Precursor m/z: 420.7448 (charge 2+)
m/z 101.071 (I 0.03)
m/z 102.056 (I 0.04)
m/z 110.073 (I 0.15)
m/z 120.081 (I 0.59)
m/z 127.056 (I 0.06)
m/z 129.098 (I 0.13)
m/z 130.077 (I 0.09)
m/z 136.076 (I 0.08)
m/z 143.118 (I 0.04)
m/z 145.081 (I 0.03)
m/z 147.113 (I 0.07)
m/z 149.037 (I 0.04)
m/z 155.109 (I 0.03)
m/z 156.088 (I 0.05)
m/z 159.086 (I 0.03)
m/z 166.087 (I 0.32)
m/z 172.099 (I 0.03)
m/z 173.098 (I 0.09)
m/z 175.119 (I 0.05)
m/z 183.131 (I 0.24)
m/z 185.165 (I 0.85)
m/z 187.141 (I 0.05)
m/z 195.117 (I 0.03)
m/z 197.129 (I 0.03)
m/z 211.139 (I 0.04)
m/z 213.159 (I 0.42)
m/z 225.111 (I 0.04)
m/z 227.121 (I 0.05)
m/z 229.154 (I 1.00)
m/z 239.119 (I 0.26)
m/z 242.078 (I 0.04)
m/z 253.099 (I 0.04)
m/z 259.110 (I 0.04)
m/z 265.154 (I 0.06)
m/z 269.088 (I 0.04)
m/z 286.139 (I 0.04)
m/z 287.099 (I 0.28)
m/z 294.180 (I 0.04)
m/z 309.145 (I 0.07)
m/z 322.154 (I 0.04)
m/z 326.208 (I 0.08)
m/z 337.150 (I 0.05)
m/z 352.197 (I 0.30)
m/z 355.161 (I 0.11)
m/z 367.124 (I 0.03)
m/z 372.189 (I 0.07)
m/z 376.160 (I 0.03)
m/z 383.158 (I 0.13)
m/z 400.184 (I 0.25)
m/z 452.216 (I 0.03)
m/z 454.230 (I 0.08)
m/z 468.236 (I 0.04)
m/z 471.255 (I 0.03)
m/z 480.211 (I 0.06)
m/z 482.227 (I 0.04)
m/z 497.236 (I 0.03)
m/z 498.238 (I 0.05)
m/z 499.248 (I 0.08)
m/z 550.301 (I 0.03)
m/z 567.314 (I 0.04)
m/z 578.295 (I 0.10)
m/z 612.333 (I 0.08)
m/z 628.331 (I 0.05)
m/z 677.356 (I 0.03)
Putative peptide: unidentified

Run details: The sample under study is from Homo sapiens. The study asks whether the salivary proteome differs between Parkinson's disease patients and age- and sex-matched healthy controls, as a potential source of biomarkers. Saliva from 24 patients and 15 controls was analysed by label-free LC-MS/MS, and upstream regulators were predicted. Sample conditions: material: saliva. Protein cleavage by trypsin. MS/MS acquired on Q Exactive.